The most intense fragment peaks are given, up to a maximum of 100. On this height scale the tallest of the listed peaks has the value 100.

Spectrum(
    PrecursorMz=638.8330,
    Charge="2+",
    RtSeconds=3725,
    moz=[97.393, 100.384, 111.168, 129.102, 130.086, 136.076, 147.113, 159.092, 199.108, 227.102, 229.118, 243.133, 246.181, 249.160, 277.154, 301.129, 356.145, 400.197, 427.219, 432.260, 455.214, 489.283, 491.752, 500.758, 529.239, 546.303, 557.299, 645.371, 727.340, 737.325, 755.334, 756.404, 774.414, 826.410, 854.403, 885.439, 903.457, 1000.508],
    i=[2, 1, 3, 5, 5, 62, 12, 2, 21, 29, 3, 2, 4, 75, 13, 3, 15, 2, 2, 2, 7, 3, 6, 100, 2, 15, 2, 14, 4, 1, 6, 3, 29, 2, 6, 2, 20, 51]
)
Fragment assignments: {"y1": 147.11, "y2": 246.18, "y3": 432.26, "y4": 489.28, "y5": 546.30, "y6": 645.37, "y7": 774.41, "y8": 903.46, "y9": 1000.51, "y9^2+": 500.76, "y10^2+": 557.30, "b2": 277.15, "y1-H2O": 129.10, "y1-NH3": 130.09, "y7-H2O": 756.40, "y8-H2O": 885.44, "y9-H2O^2+": 491.75, "a2": 249.16, "internal-PE-CO": 199.11, "internal-PE": 227.10, "internal-EV": 229.12, "internal-GGW": 301.13, "internal-PEE": 356.15, "internal-VGGW": 400.20, "internal-PEEV": 455.21, "Y immonium": 136.08, "W immonium": 159.09}
First choice: YLPEEVGGWVK
Reliability: very high
Modifications: none
Elemental formula: C61H89N13O17
Calculated mass: 1275.6499 Da
Intensity explained: 94%
Bonds covered: 10 of 10
Organism: Porites lobata
Precursor neutral mass: 1275.651 Da
Order not fixed by the main ion series: none

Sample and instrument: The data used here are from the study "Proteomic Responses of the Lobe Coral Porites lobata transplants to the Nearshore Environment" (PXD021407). The analysed material came from Porites lobata. Sample conditions: material: coral fragment; extract: host S9 post-mitochondrial protein fraction, tryptic digest. Enzyme: trypsin. Instrument = Q Exactive; fragmentation = HCD.